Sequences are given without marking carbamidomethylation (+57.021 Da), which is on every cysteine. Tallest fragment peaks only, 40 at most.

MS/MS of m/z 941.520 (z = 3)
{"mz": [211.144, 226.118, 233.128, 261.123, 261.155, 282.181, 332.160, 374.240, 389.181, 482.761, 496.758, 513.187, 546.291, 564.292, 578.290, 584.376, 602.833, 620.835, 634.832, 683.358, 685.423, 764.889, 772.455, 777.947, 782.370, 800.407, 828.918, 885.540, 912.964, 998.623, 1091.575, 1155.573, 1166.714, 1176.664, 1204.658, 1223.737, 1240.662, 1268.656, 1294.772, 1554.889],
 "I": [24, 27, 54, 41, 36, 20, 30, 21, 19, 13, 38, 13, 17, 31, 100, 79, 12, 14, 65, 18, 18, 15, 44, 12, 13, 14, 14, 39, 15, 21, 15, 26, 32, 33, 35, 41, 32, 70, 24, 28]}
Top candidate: M[Oxidation]NNHIRPLYIPYAGPALLSTPLLNK - secure
PTMs: oxidation on M1
Elemental formula: C130H208N34O34S
Monoisotopic mass: 2821.5313 Da
Share of listed intensity explained: 90%
Bond coverage: 16 of 24
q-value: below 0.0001
Taxon: Aliivibrio salmonicida
Order not fixed by the main ion series: M1-H4, I5-R6, P7-L8, P15-A16, P21-L22, N24-K25
Ion assignments: 578.29 -> b(9)++, 584.38 -> y(5)+, 1268.66 -> b(10)+, 634.83 -> b(10)++, 233.13 -> internal-PY-CO, 772.46 -> y(7)+, 1223.74 -> y(12)+, 261.12 -> internal-PY, 885.54 -> y(8)+, 496.76 -> b(8)++, 261.16 -> y(2)+, 1204.66 -> b(10)-CH4SO+, 1240.66 -> a(10)+, 1166.71 -> y(11)+, 332.16 -> internal-PYA, 1554.89 -> y(15)+, 226.12 -> internal-AGP, 1155.57 -> b(9)+, 1294.77 -> y(13)+, 211.14 -> internal-PL, 374.24 -> y(3)+, 998.62 -> y(9)+, 282.18 -> internal-PAL, 389.18 -> internal-PYAG, 683.36 -> b(11)++, 685.42 -> y(6)+, 764.89 -> b(12)++, 912.96 -> b(16)++, 1091.58 -> b(9)-CH4SO+, 828.92 -> b(14)++, 800.41 -> b(13)++, 782.37 -> b(6)+, 513.19 -> b(4)+, 777.95 -> y(15)++

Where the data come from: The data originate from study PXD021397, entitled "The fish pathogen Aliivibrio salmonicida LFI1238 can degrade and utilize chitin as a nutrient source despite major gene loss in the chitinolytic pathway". Sample origin: Aliivibrio salmonicida LFI1238. The sample was digested using trypsin. Recorded with HCD fragmentation (instrument: Q Exactive).